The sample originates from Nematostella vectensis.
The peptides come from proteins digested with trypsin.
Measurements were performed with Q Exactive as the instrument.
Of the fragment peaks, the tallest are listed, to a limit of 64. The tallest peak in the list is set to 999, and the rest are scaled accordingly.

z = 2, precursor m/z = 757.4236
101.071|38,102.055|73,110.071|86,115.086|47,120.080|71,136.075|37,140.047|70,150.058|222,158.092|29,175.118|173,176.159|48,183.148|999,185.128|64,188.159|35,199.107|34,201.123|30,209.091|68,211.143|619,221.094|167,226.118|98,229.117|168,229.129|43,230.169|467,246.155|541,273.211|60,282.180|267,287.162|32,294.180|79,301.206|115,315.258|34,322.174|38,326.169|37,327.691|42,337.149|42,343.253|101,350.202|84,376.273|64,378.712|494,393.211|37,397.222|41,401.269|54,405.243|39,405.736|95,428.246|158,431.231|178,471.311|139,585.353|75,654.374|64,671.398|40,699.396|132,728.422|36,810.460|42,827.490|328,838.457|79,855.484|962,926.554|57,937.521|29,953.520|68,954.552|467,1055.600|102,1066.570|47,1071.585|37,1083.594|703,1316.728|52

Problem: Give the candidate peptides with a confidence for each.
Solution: {"(tmt)-LQNNGVVEPIAM": "90%"}

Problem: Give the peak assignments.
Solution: y1 at 150.058, y2 at 221.094, y4 at 431.231, b1 at 343.253, b2 at 471.311, b3 at 585.353, b4 at 699.396, b6 at 855.484, b7 at 954.552, b8 at 1083.594, b6-NH3 at 838.457, b7-NH3 at 937.521, b8-NH3 at 1066.570, a1 at 315.258, a4 at 671.398, a6 at 827.490, a7 at 926.554, a8 at 1055.600, int PIA at 282.180, int VEP at 326.169, imm Q at 101.071, imm E at 102.055, whole tag at 230.169

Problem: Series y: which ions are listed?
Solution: y1, y2 and y4.

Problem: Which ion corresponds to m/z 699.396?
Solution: The m/z 699.396 peak is b4, meaning the first 4 residues (LQNN), charge 1+.